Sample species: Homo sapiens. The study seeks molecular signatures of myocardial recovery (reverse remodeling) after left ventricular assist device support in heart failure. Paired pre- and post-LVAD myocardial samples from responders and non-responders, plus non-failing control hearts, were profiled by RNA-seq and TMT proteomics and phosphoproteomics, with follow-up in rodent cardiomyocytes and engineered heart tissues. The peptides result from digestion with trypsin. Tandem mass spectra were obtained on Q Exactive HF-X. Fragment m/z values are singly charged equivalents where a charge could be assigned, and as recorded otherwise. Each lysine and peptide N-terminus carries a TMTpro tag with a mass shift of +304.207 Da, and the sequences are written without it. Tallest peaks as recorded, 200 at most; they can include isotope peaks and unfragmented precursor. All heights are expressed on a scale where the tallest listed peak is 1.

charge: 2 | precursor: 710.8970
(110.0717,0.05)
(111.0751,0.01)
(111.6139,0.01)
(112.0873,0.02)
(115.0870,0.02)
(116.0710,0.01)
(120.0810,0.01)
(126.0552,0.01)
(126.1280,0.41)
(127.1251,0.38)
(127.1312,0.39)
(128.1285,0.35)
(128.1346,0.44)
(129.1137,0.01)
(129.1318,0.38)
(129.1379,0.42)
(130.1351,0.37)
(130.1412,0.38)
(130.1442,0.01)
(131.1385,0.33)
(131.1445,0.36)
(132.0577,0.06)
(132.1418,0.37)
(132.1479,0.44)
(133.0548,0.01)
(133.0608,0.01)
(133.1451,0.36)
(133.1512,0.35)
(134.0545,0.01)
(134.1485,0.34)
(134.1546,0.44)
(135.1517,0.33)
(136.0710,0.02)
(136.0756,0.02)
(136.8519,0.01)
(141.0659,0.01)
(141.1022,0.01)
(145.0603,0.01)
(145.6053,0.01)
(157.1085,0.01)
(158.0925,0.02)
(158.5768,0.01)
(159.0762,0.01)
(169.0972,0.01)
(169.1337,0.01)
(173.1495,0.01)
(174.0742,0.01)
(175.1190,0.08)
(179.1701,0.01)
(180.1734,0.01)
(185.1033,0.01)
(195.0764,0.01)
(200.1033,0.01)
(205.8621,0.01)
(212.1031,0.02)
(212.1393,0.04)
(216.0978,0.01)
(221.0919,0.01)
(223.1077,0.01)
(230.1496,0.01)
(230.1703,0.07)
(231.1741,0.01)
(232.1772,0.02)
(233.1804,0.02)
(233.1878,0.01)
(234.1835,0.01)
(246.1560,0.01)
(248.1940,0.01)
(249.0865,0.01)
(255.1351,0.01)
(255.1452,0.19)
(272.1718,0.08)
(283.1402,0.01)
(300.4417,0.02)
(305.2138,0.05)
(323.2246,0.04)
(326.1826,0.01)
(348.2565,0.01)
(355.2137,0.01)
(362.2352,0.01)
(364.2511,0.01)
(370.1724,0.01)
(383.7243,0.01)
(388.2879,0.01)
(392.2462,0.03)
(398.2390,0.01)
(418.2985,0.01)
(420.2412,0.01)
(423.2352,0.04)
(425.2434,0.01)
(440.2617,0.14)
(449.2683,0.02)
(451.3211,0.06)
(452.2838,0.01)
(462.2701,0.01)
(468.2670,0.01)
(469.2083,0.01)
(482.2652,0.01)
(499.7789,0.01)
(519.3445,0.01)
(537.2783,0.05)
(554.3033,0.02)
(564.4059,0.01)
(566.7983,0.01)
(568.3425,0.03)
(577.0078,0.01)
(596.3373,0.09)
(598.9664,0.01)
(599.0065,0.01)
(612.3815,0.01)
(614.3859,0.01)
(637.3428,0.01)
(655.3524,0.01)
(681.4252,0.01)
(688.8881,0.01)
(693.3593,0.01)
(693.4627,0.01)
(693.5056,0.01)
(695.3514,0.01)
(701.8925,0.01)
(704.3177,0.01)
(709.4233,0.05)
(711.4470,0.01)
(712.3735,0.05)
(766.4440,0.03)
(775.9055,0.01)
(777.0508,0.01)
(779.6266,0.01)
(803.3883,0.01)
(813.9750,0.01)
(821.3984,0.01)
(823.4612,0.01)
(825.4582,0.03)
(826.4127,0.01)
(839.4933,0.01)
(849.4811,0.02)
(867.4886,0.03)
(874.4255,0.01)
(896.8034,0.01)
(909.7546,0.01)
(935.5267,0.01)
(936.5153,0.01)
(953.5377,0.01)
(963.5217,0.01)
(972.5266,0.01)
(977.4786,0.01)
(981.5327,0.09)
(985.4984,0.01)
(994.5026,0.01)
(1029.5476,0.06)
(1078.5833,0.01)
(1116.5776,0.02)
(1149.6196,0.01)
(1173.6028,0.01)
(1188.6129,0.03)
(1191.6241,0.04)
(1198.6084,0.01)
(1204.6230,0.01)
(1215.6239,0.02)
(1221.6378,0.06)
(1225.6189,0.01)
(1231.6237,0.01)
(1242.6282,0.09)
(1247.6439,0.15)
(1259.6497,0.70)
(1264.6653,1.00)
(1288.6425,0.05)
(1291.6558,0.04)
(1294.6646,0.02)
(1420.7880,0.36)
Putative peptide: SGFLGTNPAPR
Assignment confidence: very high, 99%
PTMs: only the fixed ones | Elemental formula: C57[13C]7H102N16[15N]2O18 | Monoisotopic mass: 1419.7795 Da | Matched intensity: 72% | Backbone bonds with an ion: 9 of 10 | Protein: Decreased expression in renal and prostate cancer protein (DERPC, P0CG12) | Position in protein: 215-225 | Precursor neutral mass: 1419.779 Da | Residues whose order the peaks leave open: L4-G5
Explained peaks: 175.12 [y1], 272.17 [y2], 440.26 [y4], 554.30 [y5], 655.35 [y6], 825.46 [y8], 972.53 [y9], 1029.55 [y10], 392.25 [b1], 449.27 [b2], 596.34 [b3], 766.44 [b5], 867.49 [b6], 981.53 [b7], 1078.58 [b8], 1149.62 [b9], 157.11 [y1-H2O], 158.09 [y1-NH3], 255.15 [y2-NH3], 326.18 [y3-NH3], 423.24 [y4-NH3], 537.28 [y5-NH3], 637.34 [y6-H2O], 695.35 [y7-NH3], 849.48 [b6-H2O], 963.52 [b7-H2O], 364.25 [a1], 568.34 [a3], 839.49 [a6], 953.54 [a7], 701.89 [p-H2O++], 1420.79 [p], 283.14 [int(NPA)], 370.17 [int(GTNP)], 112.09 [imm. R-NH3], 120.08 [imm. F], 129.11 [imm. R], 305.21 [tag ion], 126.13 [reporter], 127.13 [reporter], 127.13 [reporter], 128.13 [reporter], 128.13 [reporter], 129.13 [reporter], 129.14 [reporter], 130.14 [reporter], 130.14 [reporter], 130.14 [reporter], 131.14 [reporter], 131.14 [reporter], 132.14 [reporter], 132.15 [reporter], 133.15 [reporter], 133.15 [reporter], 134.15 [reporter], 134.15 [reporter], 135.15 [reporter]